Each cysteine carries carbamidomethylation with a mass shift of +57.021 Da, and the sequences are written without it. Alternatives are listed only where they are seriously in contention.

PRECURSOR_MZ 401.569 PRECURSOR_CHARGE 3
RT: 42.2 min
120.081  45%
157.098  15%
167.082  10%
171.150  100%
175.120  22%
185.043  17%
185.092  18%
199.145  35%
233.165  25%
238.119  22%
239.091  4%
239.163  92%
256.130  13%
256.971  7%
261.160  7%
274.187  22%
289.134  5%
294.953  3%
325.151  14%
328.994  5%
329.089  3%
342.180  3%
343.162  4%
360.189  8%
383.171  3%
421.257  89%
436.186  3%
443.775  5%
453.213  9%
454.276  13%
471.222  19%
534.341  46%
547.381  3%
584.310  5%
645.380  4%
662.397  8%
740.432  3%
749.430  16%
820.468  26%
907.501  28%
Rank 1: VVPSASQLFVR (99%)
Mods: none
Formula: C55H91N15O15
Theoretical neutral mass: 1201.6819 Da
Bonds covered: 9 of 10
Protein: SH3KBP1-binding protein 1 (SHKBP1, Q8TBC3)
Residues: 513-523
Organism: Homo sapiens
Neutral mass: 1201.685 Da
Residues the ladder does not order: none
Peak assignments: [(120.08, "imm(F)"), (157.10, "PS-CO internal"), (167.08, "PS-H2O internal"), (171.15, "a2"), (175.12, "y1"), (185.09, "PS internal"), (199.15, "b2"), (233.17, "LF-CO internal"), (238.12, "PSA-H2O internal"), (256.13, "PSA internal"), (261.16, "LF internal"), (274.19, "y2"), (343.16, "PSAS internal"), (421.26, "y3"), (471.22, "PSASQ internal"), (534.34, "y4"), (645.38, "y5-NH3"), (662.40, "y5"), (749.43, "y6"), (820.47, "y7"), (907.50, "y8")]

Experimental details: Source species: Homo sapiens. Proteins were digested with trypsin. These are HCD spectra.